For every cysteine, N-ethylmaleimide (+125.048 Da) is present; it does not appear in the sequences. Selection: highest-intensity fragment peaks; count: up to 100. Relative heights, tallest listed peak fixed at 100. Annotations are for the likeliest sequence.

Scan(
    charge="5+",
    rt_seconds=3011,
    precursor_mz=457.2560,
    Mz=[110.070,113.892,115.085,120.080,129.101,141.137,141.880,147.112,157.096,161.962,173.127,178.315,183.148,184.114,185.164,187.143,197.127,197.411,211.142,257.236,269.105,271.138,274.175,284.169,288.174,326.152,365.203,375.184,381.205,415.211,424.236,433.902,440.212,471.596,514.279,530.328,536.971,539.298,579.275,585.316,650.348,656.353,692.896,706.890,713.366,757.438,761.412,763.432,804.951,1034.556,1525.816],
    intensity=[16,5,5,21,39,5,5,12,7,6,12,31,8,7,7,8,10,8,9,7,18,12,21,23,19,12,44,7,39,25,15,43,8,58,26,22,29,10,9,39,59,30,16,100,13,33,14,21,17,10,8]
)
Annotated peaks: 706.89 -> b13^2+ | 650.35 -> b12^2+ | 471.60 -> b13^3+ | 365.20 -> b3 | 433.90 -> b12^3+ | 585.32 -> y5 | 381.21 -> b7^2+ | 129.10 -> y1-18 | 656.35 -> y6 | 514.28 -> y4 | 415.21 -> y3 | 284.17 -> y2 | 763.43 -> b14^2+ | 288.17 -> b5^2+ | 269.11 -> int. MH | 804.95 -> b15-18^2+ | 110.07 -> immonium H | 147.11 -> y1 | 211.14 -> int. PL | 183.15 -> int. PL-28 | 157.10 -> int. GV
Likeliest peptide: RAHPLADPERGVIITAAVMHK
Match confidence: very high, 99%
Calculated monoisotopic mass: 2281.2477 Da; Mass error: -1.8 ppm; Bonds covered: 12 of 20; Neutral mass: 2281.244 Da; Stretches of unproven order: R1-H3, P4-L5, A6-D7, P8-V12

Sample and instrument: The study's record names Yarrowia lipolytica and Rhodotorula toruloides. Conditions of this sample: strain: IFO0880; material: cells; method: label-free data-dependent acquisition, Orbitrap Fusion Lumos. The protein sample was treated with trypsin for digestion. The technique used to fragment the peptides was HCD.